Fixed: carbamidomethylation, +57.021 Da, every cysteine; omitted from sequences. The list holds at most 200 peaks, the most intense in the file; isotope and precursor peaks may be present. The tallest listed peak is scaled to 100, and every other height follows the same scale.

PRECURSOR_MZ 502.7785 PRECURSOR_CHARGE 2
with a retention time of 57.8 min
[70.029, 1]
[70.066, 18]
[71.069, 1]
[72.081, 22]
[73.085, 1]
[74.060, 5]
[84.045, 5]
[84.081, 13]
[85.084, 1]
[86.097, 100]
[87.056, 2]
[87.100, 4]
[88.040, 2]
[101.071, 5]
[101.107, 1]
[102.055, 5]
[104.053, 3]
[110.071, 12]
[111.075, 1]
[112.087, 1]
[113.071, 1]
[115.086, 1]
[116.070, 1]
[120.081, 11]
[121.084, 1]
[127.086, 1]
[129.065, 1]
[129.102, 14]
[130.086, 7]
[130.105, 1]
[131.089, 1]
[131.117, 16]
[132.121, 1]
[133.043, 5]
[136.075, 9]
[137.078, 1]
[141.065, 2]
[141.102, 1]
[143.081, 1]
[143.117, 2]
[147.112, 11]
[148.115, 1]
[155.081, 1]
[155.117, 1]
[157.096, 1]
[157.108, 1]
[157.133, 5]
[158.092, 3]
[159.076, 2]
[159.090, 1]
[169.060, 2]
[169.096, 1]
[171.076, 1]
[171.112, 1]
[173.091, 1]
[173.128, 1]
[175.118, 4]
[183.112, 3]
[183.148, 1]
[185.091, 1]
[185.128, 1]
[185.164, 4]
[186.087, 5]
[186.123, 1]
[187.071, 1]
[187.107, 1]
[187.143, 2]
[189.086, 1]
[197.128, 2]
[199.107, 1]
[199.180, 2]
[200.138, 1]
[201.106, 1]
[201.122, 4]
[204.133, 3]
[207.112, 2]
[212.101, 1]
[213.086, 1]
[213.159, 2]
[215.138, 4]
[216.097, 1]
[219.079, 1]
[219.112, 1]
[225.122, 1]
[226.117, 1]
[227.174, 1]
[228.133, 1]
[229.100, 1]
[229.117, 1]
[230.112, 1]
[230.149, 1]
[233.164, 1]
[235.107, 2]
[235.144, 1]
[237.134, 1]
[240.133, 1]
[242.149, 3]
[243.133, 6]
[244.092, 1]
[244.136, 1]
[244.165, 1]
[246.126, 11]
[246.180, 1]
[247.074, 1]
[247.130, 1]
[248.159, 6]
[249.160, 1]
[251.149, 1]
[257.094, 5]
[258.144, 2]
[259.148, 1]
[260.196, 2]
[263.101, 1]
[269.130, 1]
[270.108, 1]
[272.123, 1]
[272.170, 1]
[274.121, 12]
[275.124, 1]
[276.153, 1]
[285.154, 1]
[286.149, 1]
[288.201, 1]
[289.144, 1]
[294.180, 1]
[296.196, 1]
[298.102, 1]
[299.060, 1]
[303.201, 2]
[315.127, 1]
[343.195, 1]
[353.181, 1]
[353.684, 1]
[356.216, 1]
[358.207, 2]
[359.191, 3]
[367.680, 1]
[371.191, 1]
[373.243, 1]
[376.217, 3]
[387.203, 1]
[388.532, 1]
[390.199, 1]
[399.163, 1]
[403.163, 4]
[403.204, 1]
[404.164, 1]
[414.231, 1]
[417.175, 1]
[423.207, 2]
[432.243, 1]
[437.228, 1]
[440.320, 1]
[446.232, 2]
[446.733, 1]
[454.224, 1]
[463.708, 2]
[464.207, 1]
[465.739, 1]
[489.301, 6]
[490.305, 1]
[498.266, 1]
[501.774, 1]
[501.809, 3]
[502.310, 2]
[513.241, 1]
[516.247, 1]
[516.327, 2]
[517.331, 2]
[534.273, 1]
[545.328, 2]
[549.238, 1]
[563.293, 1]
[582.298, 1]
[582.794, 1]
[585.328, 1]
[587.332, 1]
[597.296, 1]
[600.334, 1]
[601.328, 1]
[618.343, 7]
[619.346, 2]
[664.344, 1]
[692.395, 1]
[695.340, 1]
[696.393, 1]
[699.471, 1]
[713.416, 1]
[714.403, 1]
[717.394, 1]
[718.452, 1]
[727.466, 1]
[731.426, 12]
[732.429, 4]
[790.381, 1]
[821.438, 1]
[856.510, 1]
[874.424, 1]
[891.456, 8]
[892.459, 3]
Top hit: ICLELQTK
Confidence: 90%
Also possible: -
Mods: only the fixed ones | Molecular formula: C43H77N11O14S | Bond coverage: 7 of 7 | Protein match: Envoplakin-like (LOC115575925, A0A671TZM8) | Location: 721-728 | Taxon: Sparus aurata | Measured neutral mass: 1003.542 Da | Stretches of unproven order: none
What each peak is: 147.112 is y1, 248.159 is y2, 376.217 is y3, 489.301 is y4, 618.343 is y5, 731.426 is y6, 891.456 is y7, 446.232 is y7++, 274.121 is b2, 387.203 is b3, 516.247 is b4, 129.102 is y1-H2O, 130.086 is y1-NH3, 230.149 is y2-H2O, 358.207 is y3-H2O, 359.191 is y3-NH3, 600.334 is y5-H2O, 713.416 is y6-H2O, 714.403 is y6-NH3, 874.424 is y7-NH3, 437.228 is y7-H2O++, 246.126 is a2, 212.101 is internal QT-H2O, 215.138 is internal LE-CO, 225.122 is internal LE-H2O, 230.112 is internal QT, 242.149 is internal LQ, 243.133 is internal LE, 343.195 is internal LQT, 353.181 is internal ELQ-H2O, 356.216 is internal LEL, 371.191 is internal ELQ, 403.163 is internal CLE, 74.060 is immonium T, 84.045 is immonium E-H2O, 84.081 is immonium K-NH3, 86.097 is immonium L/I, 101.071 is immonium Q, 101.107 is immonium K, 102.055 is immonium E, 133.043 is immonium C(cam), 85.084 is immonium K-NH3 M+1, 87.100 is immonium L/I M+1, 130.105 is y1-H2O M+1, 131.089 is y1-NH3 M+1, 148.115 is y1 M+1, 244.136 is internal LE M+1, 247.130 is a2 M+1, 275.124 is b2 M+1, 404.164 is internal CLE M+1, 446.733 is y7++ M+1, 490.305 is y4 M+1, 619.346 is y5 M+1, 732.429 is y6 M+1, 892.459 is y7 M+1

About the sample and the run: The sample was prepared from Sparus aurata. Conditions of this sample: material: skin mucus; treatment: hypoxia. Proteins were cut into peptides with trypsin. What were the spectra measured on? Q Exactive.